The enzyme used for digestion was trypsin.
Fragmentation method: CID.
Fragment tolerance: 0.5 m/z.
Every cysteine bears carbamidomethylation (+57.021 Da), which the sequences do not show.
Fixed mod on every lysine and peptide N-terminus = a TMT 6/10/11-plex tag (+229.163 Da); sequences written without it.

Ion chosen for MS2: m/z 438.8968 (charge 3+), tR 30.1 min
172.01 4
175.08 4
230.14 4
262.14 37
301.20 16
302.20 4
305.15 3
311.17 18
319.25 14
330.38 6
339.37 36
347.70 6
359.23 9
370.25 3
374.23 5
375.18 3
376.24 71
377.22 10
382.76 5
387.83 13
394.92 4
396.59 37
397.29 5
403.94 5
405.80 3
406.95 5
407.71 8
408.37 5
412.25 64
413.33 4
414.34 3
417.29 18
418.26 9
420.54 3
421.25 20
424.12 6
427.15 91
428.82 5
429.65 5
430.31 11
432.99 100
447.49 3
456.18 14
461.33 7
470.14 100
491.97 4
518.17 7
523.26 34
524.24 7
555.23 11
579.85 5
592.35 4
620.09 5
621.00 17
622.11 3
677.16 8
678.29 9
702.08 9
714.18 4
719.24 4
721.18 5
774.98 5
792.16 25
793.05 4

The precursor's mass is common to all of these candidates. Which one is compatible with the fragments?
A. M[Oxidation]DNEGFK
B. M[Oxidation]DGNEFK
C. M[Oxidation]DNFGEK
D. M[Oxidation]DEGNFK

Answer: D

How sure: 99%
Fragment annotation: 432.99 [parent-H2O^3]; 470.14 [b6^2 or y6^2]; 376.24 [y1]; 412.25 [y5^2]; 396.59 [b5^2]; 262.14 [y2^2]; 523.26 [y2]; 792.16 [b5]; 311.17 [b3^2]; 621.00 [b3]; 319.25 [y3^2]; 387.83 [b5-H2O^2]; 359.23 [y1-NH3]; 678.29 [b4]; 524.24 [y2 13C]; 347.70 [y4^2]; 793.05 [b5 13C]; 622.11 [b3 13C]